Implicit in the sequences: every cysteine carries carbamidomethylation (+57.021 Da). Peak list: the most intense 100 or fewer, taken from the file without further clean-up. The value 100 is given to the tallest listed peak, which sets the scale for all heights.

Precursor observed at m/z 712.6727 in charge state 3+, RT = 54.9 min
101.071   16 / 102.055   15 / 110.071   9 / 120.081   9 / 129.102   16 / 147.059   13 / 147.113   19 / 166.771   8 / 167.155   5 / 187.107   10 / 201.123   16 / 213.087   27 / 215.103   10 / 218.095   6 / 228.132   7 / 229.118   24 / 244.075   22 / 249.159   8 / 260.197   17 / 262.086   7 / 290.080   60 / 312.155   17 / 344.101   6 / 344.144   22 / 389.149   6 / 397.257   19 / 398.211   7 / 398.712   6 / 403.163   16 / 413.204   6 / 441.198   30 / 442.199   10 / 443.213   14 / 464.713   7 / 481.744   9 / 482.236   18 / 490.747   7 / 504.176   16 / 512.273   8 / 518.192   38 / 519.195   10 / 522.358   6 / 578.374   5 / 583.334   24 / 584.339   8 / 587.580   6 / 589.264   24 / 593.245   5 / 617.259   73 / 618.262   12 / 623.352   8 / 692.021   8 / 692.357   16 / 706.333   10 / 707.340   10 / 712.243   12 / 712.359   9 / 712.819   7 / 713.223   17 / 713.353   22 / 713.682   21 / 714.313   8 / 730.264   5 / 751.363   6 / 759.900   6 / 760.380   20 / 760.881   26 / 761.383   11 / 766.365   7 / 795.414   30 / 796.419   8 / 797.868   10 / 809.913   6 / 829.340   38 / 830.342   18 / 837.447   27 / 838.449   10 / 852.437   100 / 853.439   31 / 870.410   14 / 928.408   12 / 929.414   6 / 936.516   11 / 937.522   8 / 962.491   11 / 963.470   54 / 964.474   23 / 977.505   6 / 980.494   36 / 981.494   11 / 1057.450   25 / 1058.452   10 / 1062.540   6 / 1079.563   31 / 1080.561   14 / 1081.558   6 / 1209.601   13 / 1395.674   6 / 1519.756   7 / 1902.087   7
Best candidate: [Carbamyl]-MDIDVPDVEVQGPDWHLK
Probability: 0.99
Mods: carbamylation on the N-terminus; Elemental formula: C94H142N24O31S; Precursor error: -1.4 ppm; Intensity explained: 74%; Cleavages seen: 15 of 17; Protein: Neuroblast differentiation-associated protein AHNAK (AHNAK, Q09666); Taxon: Homo sapiens; Observed mass: 2134.996 Da; Residues the ladder does not order: M1-D2, P13-D14
Matched peaks: imm. Q = 101.071, imm. E = 102.055, imm. H = 110.071, y1-H2O = 129.102, a1 = 147.059, y1 = 147.113, int DV-CO = 187.107, int DI-CO = 201.123, int PD = 213.087, int DV = 215.103, int VQ = 228.132, int DI = 229.118, y2 = 260.197, a2 = 262.086, b2 = 290.080, int DVP = 312.155, int DID = 344.144, y3 = 397.257, y6^2 = 398.211, y6^2 iso1 = 398.712, b3 = 403.163, int PDVE = 441.198, int PDVE iso1 = 442.199, int DIDV = 443.213, y8-H2O^2 = 481.744, y8-NH3^2 = 482.236, y8^2 = 490.747, b4 = 518.192, b4 iso1 = 519.195, y4 = 583.334, y4 iso1 = 584.339, a5 = 589.264, b5 = 617.259, b5 iso1 = 618.262, b6 = 714.313, y13^2 = 760.380, y13^2 iso1 = 760.881, y13^2 iso2 = 761.383, y6 = 795.414, y6 iso1 = 796.419, y14^2 = 809.913, b7 = 829.340, b7 iso1 = 830.342, y7 = 852.437, y7 iso1 = 853.439, b8 = 928.408, b8 iso1 = 929.414, y8-H2O = 962.491, y8-NH3 = 963.470, y8-NH3 iso1 = 964.474, y8 = 980.494, y8 iso1 = 981.494, b9 = 1057.450, b9 iso1 = 1058.452, y9-NH3 = 1062.540, y9 = 1079.563, y9 iso1 = 1080.561, y9 iso2 = 1081.558, y13 = 1519.756

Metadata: The sample under study is from Homo sapiens. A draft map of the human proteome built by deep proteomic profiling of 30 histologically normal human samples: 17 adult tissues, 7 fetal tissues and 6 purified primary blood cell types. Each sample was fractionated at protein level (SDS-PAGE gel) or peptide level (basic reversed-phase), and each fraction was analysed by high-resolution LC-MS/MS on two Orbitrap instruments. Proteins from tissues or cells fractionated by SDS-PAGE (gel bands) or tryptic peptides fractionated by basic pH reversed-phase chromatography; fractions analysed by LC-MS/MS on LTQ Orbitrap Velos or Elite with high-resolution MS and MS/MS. Recorded for this sample: clinical group: histologically normal; time: adult; material: lung; extract: SDS-PAGE gel protein fractionation; method: gel fractionation, LTQ Orbitrap Velos; fraction: 06. Enzyme used for proteolysis: trypsin. Dissociation method: HCD.